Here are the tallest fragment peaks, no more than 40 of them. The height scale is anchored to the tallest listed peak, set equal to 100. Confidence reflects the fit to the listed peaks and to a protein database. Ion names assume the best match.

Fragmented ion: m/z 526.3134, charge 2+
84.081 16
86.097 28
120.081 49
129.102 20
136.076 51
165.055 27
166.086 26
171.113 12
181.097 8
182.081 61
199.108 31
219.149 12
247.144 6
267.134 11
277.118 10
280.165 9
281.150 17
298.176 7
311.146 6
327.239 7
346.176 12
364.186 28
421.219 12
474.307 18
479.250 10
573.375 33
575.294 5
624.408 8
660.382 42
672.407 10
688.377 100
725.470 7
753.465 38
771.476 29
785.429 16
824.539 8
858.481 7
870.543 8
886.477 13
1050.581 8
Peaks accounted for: 84.08 -> immonium K-NH3; 120.08 -> immonium F; 136.08 -> immonium Y; 171.11 -> internal-PT-CO; 181.10 -> internal-PT-H2O; 182.08 -> y1; 199.11 -> internal-PT; 219.15 -> a2; 247.14 -> b2; 280.17 -> internal-VPT-H2O; 281.15 -> y2; 298.18 -> internal-VPT; 327.24 -> internal-VKV; 364.19 -> y3-H2O; 474.31 -> b4; 479.25 -> y4; 573.38 -> b5; 753.47 -> b7-H2O; 771.48 -> b7; 870.54 -> b8
Plausible peptides: {"FVKVVPTVY": 0.99}
PTMs: none
Precursor error: +0.8 ppm
Matched intensity: 55%
Backbone bonds with an ion: 5 of 8
Protein: Endoplasmic reticulum-Golgi intermediate compartment protein 3 (ERGIC3, Q9Y282)
Position in protein: 279-287
Organism: Homo sapiens
Another precursor seems to contribute: YTRPGLPTF [z=2] - 166.09 -> y1; 267.13 -> y2; 421.22 -> b3; 575.29 -> b5; 688.38 -> b6; 785.43 -> b7; 886.48 -> b8

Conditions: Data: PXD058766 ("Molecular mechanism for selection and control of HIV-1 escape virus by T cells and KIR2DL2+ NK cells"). Species listed for the study: Homo sapiens and Human immunodeficiency virus 1. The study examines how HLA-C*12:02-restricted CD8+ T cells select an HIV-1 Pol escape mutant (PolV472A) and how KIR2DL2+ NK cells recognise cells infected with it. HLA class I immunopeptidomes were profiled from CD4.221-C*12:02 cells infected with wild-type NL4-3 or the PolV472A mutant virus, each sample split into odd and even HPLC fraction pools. Recorded for this sample: strain: CD4.221-C*12:02; material: B lymphoblastoid cells; treatment: HIV-1 NL4-3 PolV472A infection; genotype: virus Pol V472A mutant; time: 3 days post infection; extract: HLA class I peptides (W6/32 immunoprecipitation); fraction: odd fraction pool. The peptides were analyzed without enzymatic digestion. MS/MS acquired on Q Exactive HF.